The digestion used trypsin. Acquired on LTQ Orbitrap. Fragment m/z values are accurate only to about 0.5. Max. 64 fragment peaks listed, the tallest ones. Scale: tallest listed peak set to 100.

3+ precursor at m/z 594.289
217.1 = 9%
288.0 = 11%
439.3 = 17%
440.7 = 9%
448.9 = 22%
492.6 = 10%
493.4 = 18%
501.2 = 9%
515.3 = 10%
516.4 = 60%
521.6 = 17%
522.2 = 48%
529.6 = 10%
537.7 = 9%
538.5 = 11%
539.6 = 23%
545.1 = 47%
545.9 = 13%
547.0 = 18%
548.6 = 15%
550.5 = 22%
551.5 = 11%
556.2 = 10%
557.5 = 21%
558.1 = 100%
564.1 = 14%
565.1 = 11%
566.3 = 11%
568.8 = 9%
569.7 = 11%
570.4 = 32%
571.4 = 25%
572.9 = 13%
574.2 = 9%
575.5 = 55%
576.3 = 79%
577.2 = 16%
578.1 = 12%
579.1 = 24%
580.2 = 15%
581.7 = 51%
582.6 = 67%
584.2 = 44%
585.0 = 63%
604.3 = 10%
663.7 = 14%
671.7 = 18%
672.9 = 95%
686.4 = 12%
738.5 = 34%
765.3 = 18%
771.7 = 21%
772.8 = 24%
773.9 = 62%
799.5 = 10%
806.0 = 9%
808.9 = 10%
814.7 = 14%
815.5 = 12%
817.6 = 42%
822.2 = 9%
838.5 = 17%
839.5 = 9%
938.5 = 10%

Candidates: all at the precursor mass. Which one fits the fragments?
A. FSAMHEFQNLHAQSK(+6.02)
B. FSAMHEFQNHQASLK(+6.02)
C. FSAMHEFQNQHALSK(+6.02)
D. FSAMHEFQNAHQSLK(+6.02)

Select A (FSAMHEFQNLHAQSK(+6.02)).

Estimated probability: 99%
Fragment matches: {"b2-H2O": 217.1, "b3-H2O or b5^2": 288.0, "y4": 439.3, "y13^3": 516.4, "b9^2": 547.0, "b5-H2O": 556.2, "y5": 576.3, "y5 isotope": 577.2, "y10^2": 604.3, "b11^2": 671.7, "y11^2": 672.9, "y12^2": 738.5, "b13^2": 771.7, "y13^2": 773.9, "y14^2": 817.6}